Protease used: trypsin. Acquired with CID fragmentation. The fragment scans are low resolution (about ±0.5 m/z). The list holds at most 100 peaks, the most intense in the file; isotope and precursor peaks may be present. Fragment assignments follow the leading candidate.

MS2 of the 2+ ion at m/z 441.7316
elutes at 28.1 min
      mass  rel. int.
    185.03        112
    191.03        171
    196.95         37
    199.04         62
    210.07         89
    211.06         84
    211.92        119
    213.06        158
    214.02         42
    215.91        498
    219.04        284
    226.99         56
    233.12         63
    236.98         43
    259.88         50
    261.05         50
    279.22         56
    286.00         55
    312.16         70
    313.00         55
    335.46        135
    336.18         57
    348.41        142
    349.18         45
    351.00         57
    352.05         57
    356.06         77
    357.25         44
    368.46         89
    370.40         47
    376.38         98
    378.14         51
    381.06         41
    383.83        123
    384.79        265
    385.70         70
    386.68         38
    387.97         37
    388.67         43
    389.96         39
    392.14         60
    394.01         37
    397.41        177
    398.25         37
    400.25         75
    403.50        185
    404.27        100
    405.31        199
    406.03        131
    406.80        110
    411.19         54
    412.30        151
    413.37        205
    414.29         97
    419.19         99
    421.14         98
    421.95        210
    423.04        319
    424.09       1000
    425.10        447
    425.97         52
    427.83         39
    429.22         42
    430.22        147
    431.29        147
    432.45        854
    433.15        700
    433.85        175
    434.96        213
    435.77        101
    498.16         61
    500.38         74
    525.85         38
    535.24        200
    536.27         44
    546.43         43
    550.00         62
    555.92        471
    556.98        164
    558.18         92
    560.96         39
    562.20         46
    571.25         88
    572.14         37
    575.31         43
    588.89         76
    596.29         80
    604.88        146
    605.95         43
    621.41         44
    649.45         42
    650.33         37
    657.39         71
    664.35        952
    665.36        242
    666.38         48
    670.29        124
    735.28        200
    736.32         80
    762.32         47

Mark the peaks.
y5 at 535.24, y6 at 664.35, y7 at 735.28, b2 at 219.04, y4-H2O at 430.22, a2 at 191.03, p-H2O++ at 432.45, y5 M+1 at 536.27, y6 M+1 at 665.36

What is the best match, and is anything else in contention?
FAESLTSK - 0.98

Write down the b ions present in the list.
b2.

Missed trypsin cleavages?
Missed sites: 0.